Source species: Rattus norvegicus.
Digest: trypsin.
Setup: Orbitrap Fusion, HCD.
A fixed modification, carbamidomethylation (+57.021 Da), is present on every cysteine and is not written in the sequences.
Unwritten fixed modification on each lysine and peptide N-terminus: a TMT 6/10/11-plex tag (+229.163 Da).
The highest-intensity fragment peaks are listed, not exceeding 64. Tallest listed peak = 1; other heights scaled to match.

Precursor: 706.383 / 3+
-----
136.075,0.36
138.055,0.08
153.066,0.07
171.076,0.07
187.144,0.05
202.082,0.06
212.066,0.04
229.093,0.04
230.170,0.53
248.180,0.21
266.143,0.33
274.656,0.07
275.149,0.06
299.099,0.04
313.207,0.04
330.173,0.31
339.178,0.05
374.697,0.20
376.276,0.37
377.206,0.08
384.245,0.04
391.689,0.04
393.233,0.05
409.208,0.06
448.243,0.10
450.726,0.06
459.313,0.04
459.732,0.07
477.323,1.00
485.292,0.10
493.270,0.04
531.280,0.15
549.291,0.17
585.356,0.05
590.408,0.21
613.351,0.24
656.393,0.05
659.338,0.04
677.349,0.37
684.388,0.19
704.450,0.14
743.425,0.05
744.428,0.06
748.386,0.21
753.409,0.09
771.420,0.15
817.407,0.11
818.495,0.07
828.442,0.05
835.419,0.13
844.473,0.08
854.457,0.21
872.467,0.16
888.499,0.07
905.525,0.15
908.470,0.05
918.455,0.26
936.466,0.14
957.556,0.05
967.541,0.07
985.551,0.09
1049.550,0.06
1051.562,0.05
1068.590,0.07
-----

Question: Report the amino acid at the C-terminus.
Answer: The residue is lysine (K).

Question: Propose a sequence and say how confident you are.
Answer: M(+15.99)ATQASTLYSNNITK - very high

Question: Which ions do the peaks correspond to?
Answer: y2 at 477.323; intact tag at 230.170; y1 at 376.276; b4 at 677.349; immonium Y at 136.075; b7-H2O at 918.455; b4-CH4SO at 613.351; b5 at 748.386; y3 at 590.408; b5-CH4SO at 684.388; b3 at 549.291; b7-CH4SO at 872.467; b6-CH4SO at 771.420; y6 at 905.525; b3-H2O at 531.280; y4 at 704.450; b7 at 936.466; b6 at 835.419; b6-H2O at 817.407; b3-CH4SO at 485.292; b2 at 448.243; b8-CH4SO at 985.551; b1 at 377.206; y5 at 818.495; y7 at 1068.590; y6-NH3 at 888.499; b8 at 1049.550; internal-SN at 202.082; y7-NH3 at 1051.562; a7 at 908.470; b4-H2O at 659.338; b2-CH4SO at 384.245; internal-NN at 229.093; y2-H2O at 459.313

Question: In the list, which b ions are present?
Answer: b1, b2, b3, b4, b5, b6, b7 and b8.